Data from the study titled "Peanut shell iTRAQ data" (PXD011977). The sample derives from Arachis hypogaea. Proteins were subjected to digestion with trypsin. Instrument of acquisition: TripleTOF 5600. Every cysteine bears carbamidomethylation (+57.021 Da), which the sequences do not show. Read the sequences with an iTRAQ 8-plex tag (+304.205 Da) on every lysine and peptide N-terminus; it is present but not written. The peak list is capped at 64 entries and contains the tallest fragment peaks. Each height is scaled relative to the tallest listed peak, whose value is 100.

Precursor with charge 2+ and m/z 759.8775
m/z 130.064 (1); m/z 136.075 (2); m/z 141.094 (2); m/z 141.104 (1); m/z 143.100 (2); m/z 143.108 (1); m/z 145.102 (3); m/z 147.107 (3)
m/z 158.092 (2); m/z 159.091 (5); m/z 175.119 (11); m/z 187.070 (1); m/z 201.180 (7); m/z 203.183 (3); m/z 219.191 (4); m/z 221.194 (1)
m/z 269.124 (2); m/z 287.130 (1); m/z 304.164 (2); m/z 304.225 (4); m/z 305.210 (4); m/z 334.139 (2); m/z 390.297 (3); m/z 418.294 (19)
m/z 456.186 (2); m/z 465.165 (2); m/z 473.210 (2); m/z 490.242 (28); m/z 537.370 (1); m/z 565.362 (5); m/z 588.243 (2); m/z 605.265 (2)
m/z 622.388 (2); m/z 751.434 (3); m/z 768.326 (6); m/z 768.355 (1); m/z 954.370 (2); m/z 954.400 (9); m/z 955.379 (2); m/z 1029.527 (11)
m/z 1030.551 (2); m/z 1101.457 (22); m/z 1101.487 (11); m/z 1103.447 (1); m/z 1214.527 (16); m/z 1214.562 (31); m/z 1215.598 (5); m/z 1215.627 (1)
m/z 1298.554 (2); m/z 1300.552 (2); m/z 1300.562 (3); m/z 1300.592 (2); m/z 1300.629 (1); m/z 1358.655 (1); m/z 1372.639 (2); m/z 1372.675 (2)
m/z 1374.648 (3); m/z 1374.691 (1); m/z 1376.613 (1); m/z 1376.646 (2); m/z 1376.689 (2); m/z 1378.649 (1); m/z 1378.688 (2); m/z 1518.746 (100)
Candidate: LFGEYDWER [almost certain]
Mods: only the fixed ones; Chemical formula: C64[13C]7H99N16[15N]O20; Calculated mass: 1517.7457 Da; Mass error: -3.5 ppm; Intensity explained: 64%; Backbone bonds with an ion: 8 of 8; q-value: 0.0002; Observed mass: 1517.740 Da; Stretches of unproven order: none
Interpreted peaks:
m/z 130.064 (1) <n/a>; m/z 136.075 (2) <Imm-Y>; m/z 141.094 (2) <n/a>; m/z 141.104 (1) <n/a>; m/z 143.100 (2) <n/a>; m/z 143.108 (1) <n/a>; m/z 145.102 (3) <n/a>; m/z 147.107 (3) <n/a>
m/z 158.092 (2) <y1-NH3>; m/z 159.091 (5) <Imm-W>; m/z 175.119 (11) <y1>; m/z 187.070 (1) <n/a>; m/z 201.180 (7) <n/a>; m/z 203.183 (3) <n/a>; m/z 219.191 (4) <n/a>; m/z 221.194 (1) <n/a>
m/z 269.124 (2) <n/a>; m/z 287.130 (1) <y2-NH3>; m/z 304.164 (2) <y2>; m/z 304.225 (4) <n/a>; m/z 305.210 (4) <n/a>; m/z 334.139 (2) <FGE internal>; m/z 390.297 (3) <a1>; m/z 418.294 (19) <b1>
m/z 456.186 (2) <n/a>; m/z 465.165 (2) <GEYD internal>; m/z 473.210 (2) <y3-NH3>; m/z 490.242 (28) <y3>; m/z 537.370 (1) <a2>; m/z 565.362 (5) <b2>; m/z 588.243 (2) <y4-NH3>; m/z 605.265 (2) <y4>
m/z 622.388 (2) <b3>; m/z 751.434 (3) <b4>; m/z 768.326 (6) <y5>; m/z 768.355 (1) <n/a>; m/z 954.370 (2) <n/a>; m/z 954.400 (9) <y7>; m/z 955.379 (2) <n/a>; m/z 1029.527 (11) <b6>
m/z 1030.551 (2) <n/a>; m/z 1101.457 (22) <y8>; m/z 1101.487 (11) <n/a>; m/z 1103.447 (1) <n/a>; m/z 1214.527 (16) <n/a>; m/z 1214.562 (31) <n/a>; m/z 1215.598 (5) <b7>; m/z 1215.627 (1) <n/a>
m/z 1298.554 (2) <n/a>; m/z 1300.552 (2) <n/a>; m/z 1300.562 (3) <n/a>; m/z 1300.592 (2) <n/a>; m/z 1300.629 (1) <n/a>; m/z 1358.655 (1) <n/a>; m/z 1372.639 (2) <n/a>; m/z 1372.675 (2) <n/a>
m/z 1374.648 (3) <n/a>; m/z 1374.691 (1) <n/a>; m/z 1376.613 (1) <n/a>; m/z 1376.646 (2) <n/a>; m/z 1376.689 (2) <n/a>; m/z 1378.649 (1) <n/a>; m/z 1378.688 (2) <n/a>; m/z 1518.746 (100) <p>